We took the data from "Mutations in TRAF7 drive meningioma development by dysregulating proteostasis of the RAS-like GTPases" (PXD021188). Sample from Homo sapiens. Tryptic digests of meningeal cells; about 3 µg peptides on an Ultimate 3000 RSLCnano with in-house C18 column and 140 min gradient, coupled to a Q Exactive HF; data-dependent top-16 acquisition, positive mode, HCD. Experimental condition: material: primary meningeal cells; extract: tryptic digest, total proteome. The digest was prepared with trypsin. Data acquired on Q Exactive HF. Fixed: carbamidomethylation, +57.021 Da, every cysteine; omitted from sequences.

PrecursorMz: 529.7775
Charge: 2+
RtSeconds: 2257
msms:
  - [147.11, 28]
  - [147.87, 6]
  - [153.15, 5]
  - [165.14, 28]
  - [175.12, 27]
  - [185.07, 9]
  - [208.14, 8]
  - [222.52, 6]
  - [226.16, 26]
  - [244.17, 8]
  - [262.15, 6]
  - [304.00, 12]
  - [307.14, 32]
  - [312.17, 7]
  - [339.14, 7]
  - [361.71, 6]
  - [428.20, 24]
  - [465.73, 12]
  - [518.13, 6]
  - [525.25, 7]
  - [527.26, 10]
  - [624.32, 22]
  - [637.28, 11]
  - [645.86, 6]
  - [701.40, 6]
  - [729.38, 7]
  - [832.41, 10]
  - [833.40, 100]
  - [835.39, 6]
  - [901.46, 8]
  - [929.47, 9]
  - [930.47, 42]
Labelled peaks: 147.11 y1; 208.14 b2-H2O; 226.16 b2; 307.14 y2; 428.20 int(PVCA); 465.73 y8 2+; 525.25 int(PPVCA); 527.26 int(PVCAV); 637.28 y5; 833.40 y7
ID: KPPVCAVCK (prob. 99%)
Molecular formula: C45H79N13O12S2
Share of listed intensity explained: 51%
Bond coverage: 5 of 8
Protein match: Tensin-2 (TNS2, Q63HR2)
Protein positions: 42-50
Measured neutral mass: 1057.540 Da
Stretches of unproven order: P3-V4, C5-V7